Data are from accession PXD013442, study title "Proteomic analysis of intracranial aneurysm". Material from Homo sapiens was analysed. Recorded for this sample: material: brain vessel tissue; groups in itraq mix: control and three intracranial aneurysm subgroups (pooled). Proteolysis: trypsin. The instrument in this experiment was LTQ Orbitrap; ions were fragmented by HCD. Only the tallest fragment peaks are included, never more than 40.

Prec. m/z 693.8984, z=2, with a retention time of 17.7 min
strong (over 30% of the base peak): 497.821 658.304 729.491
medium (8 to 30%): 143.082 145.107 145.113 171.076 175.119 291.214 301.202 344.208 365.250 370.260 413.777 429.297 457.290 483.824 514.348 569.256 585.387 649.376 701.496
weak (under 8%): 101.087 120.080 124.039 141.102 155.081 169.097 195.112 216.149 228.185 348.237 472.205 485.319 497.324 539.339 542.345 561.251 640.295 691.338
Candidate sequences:
- (itraq4)-AQLK(itraq4)PPATSDA	99%
Modifications: an iTRAQ 4-plex tag on the N-terminus and an iTRAQ 4-plex tag on K4
Explained intensity: 63%
Cleavages seen: 7 of 10
Source protein: Integrin alpha-5 (ITGA5, P08648)
Protein positions: 1039-1049
Fragment assignments: int. PA-CO at 141.102 | int. PA at 169.097 | int. PP at 195.112 | b1 at 216.149 | b2 at 344.208 | int. K(itraq4)P at 370.260 | b5^2 at 413.777 | a3 at 429.297 | b3 at 457.290 | int. PATSD at 472.205 | b7^2 at 497.821 | int. QLK(itraq4) at 514.348 | b8-H2O^2 at 539.339 | y6 at 561.251 | y7-H2O at 640.295 | b10^2 at 649.376 | y7 at 658.304 | a4 at 701.496 | b4 at 729.491